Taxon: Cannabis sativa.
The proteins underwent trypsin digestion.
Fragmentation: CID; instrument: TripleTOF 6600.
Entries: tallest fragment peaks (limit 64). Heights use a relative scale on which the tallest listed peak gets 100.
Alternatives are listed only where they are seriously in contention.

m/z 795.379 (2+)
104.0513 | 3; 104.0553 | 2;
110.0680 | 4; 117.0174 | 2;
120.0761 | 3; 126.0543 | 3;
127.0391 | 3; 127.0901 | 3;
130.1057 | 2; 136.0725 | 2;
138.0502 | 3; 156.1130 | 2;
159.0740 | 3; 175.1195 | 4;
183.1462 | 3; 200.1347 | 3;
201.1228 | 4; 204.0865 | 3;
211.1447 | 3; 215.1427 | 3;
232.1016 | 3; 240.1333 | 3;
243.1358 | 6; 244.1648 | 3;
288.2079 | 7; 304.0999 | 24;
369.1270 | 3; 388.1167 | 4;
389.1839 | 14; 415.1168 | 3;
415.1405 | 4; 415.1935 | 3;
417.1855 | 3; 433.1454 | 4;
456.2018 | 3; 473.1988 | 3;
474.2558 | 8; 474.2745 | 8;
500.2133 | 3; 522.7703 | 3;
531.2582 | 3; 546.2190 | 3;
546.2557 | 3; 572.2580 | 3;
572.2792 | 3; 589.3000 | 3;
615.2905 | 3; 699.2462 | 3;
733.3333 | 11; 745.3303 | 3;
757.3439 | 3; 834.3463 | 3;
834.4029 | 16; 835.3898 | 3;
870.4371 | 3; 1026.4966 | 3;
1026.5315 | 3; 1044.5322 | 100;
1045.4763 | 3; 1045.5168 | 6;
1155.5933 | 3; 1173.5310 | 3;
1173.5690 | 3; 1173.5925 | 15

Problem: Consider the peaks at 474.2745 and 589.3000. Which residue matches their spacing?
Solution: The distance between the peaks is 115.0255, which fits the residue mass of aspartate (D), 115.0269.

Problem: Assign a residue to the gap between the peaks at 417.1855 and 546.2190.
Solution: The separation is 129.0335, consistent with glutamate (E) at residue mass 129.0426.

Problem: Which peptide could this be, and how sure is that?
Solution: MGDIEPLTGSDGEIR
Estimated probability: 99%

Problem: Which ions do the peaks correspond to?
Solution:
immonium M	104.0513
y1	175.1195
PL internal	211.1447
LT internal	215.1427
IE internal	243.1358
y2	288.2079
b3	304.0999
b4	417.1855
y9 2+	474.2558
y4	474.2745
y10 2+	522.7703
b5	546.2190
y5-NH3	572.2580
y5	589.3000
y7	733.3333
y8	834.4029
y10-H2O	1026.5315
y10	1044.5322
y11-H2O	1155.5933
b12	1173.5310
y11	1173.5690

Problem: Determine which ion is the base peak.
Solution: The identity of the m/z 1044.5322 peak is y10: the last 10 residues (PLTGSDGEIR), charge 1+.

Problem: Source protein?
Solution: Peroxidase (LOC115719602, A0A803PWX8), residues 306 to 320; the same sequence is also encoded elsewhere (other genes: 3).

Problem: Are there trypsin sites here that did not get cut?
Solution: No, none.

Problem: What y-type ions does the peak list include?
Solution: y1, y2, y4, y5, y7, y8, y9, y10 and y11.